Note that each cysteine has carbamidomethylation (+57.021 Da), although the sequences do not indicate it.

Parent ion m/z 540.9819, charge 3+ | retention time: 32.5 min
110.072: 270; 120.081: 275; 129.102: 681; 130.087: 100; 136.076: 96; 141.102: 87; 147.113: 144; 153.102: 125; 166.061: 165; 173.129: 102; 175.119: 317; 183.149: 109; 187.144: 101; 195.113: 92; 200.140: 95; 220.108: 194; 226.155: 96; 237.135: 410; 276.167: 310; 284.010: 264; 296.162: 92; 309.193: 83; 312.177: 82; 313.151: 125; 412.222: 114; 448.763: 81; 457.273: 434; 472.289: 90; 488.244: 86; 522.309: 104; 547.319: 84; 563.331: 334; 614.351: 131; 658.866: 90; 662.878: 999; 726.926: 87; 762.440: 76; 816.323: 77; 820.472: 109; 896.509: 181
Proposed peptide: PAKPSQVPPRPPPPR
Est. probability: 99%
Modified residues: none
Chemical formula: C74H121N23O18
Cleavages seen: 7 of 14
From protein: Mitogen-activated protein kinase kinase kinase kinase 3 (MAP4K3, Q8IVH8)
Location: 468-482
Species: Homo sapiens
Peak identities: 175.119 is y1 | 563.331 is y5 | 457.273 is y8(2+) | 614.351 is y11(2+) | 662.878 is y12(2+) | 726.926 is y13(2+) | 762.440 is y14(2+) | 896.509 is y8-NH3 | 448.763 is y8-NH3(2+) | 141.102 is a2 | 313.151 is internal-PSQ | 412.222 is internal-PSQV

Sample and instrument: Sampled organism(s): Homo sapiens. Frag. method: HCD.